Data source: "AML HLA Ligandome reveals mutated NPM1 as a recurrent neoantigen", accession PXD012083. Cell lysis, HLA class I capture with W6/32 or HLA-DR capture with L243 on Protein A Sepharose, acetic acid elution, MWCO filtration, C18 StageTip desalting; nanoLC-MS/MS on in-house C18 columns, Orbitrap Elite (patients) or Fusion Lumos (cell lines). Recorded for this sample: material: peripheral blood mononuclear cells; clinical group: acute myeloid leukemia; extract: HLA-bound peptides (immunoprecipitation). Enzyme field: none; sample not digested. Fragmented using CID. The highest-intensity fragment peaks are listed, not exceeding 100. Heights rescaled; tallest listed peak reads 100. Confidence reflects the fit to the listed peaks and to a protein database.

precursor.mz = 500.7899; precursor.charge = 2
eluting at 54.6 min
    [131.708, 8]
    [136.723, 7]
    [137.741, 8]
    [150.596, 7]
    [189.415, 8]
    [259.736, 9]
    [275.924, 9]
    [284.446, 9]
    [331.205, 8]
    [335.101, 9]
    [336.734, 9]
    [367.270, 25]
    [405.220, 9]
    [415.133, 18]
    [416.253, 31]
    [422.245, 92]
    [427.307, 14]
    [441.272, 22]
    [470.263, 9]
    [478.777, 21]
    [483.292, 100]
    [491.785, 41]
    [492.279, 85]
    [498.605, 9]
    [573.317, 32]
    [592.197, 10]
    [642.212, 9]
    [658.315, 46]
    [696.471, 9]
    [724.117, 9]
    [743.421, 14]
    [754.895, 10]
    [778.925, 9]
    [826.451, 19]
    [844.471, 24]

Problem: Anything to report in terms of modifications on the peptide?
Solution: Nope.

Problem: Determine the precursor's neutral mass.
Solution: Neutral mass = 2 × (m/z − 1.00728) = 999.565 Da.

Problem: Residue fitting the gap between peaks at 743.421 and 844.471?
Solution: The difference is 101.050, which corresponds to threonine (T), residue mass 101.048.

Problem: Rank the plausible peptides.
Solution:
  RTMALPVGR, very strong, 99%

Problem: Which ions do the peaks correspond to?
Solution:
331.21  y3+
405.22  b8-NH3++
491.79  precursor-H2O++
492.28  precursor-NH3++
573.32  b5+
743.42  y7+
826.45  b8+
844.47  y8+

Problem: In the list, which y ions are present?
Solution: y3, y7 and y8.